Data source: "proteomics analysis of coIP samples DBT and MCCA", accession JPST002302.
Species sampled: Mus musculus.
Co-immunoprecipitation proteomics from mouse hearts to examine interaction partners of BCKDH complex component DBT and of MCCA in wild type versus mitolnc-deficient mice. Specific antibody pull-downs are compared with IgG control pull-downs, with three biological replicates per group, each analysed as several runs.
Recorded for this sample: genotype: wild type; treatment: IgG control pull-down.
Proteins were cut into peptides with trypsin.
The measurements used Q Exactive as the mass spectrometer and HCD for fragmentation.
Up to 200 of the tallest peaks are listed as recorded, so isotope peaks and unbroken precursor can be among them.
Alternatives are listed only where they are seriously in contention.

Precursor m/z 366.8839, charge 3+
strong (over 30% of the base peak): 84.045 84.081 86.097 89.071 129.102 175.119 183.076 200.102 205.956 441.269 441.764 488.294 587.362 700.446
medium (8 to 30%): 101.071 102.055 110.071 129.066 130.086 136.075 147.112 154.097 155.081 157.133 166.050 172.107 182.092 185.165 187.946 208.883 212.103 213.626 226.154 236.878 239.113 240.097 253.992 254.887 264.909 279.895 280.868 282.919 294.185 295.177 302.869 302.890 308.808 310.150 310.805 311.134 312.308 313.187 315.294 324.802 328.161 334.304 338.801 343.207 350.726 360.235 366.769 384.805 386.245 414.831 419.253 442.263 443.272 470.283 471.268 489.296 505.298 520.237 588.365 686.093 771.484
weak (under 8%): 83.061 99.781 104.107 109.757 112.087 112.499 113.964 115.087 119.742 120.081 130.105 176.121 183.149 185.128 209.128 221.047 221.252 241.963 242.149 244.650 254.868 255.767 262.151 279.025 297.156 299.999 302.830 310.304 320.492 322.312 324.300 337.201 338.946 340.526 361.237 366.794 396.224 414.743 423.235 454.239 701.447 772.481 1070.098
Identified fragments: 86.097: immonium L/I | 488.294: y3 | 587.362: y4 | 175.119: y1 | 700.446: y5 | 84.045: immonium Q-NH3 | 183.076: b2-NH3 | 200.102: b2 | 441.764: y7-NH3 2+ | 101.071: immonium Q | 360.235: y2 | 311.134: b3-NH3 | 350.726: y5 2+ | 294.185: y4 2+ | 386.245: y6 2+ | 182.092: b2-H2O | 771.484: y6 | 489.296: y3 13C | 172.107: a2 | 588.365: y4 13C | 471.268: y3-NH3 | 328.161: b3 | 470.283: y3-H2O | 343.207: y2-NH3 | 310.150: b3-H2O | 313.187: int QAL | 442.263: y7-NH3 2+ 13C | 701.447: y5 13C | 772.481: y6 13C | 361.237: y2 13C | 244.650: y3 2+ | 176.121: y1 13C | 112.087: immonium R-NH3
Putative peptide: AQQALVQK[Carbamidomethyl]R (fairly confident)
Precursor mass error: -0.6 ppm
Matched intensity: 43%
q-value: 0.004
From protein: ATP synthase peripheral stalk subunit b, mitochondrial (Atp5pb, Q9CQQ7)
Residues: 155-163
Species: Mus musculus
Precursor neutral mass: 1097.630 Da
Stretches of unproven order: A1-Q2